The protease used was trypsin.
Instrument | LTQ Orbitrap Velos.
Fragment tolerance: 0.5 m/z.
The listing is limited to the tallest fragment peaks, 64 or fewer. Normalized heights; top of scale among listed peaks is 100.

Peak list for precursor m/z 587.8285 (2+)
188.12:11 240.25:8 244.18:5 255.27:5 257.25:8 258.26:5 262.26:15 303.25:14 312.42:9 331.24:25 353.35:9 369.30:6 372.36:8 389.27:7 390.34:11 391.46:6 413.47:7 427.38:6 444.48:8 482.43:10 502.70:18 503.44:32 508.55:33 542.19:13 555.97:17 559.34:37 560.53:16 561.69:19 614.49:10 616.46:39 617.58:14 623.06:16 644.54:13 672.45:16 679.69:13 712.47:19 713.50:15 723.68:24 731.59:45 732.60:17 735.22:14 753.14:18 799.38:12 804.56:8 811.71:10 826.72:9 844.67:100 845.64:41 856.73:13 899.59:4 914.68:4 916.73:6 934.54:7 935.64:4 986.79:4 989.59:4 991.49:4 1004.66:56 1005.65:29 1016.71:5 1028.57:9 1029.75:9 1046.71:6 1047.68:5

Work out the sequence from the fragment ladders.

The precursor is at m/z 587.8285, its charge is 2+, and its neutral mass is 1173.642 Da.

y series (read from the C-terminus; start 19.018, water plus a proton):
y2 262.26: +243.24 = a gap, perhaps D + K/Q, or E + N, or G + W, or R + S
y3 390.34: +128.08 = K/Q
y4 503.44: +113.10 = L/I
y5 616.46: +113.02 = L/I
y6 731.59: +115.13 = D
y7 844.67: +113.08 = L/I
y8 1004.66: +159.99 = C(+57.02)
The last y ion falls 169.99 short of MH+, which corresponds to L/I with the terminal +57.02

b series | from N-terminus | start H+ (1.007):
b? 331.24: +330.23 = a gap of unknown composition
b? 444.48: +113.24 = L/I
b? 559.34: +114.86 = D
b? 672.45: +113.11 = L/I
b? 1028.57: +356.12 = a gap of unknown composition
Last b ion to whole peptide (MH+, less water): 128.07 = K/Q

Given the precursor mass, the b ion at 1028.57 and the y ion at 262.26 break bonds that are 115.17 apart: D

Match: (cam)-IC(cam)LDILKDK, calculated mass 1173.643 Da. The ladders do not distinguish L from I or K from Q.

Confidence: 85%
Peaks accounted for: 844.67 = y_7; 1004.66 = y_8; 731.59 = y_6; 845.64 = y_7+i; 616.46 = y_5; 559.34 = b_4; 503.44 = y_4; 1005.65 = y_8+i; 331.24 = b_2; 732.60 = y_6+i; 560.53 = b_4+i; 672.45 = b_5; 262.26 = y_2; 303.25 = a_2; 617.58 = y_5+i; 390.34 = y_3; 1028.57 = b_8; 444.48 = b_3; 372.36 = y_3-H2O; 244.18 = y_2-H2O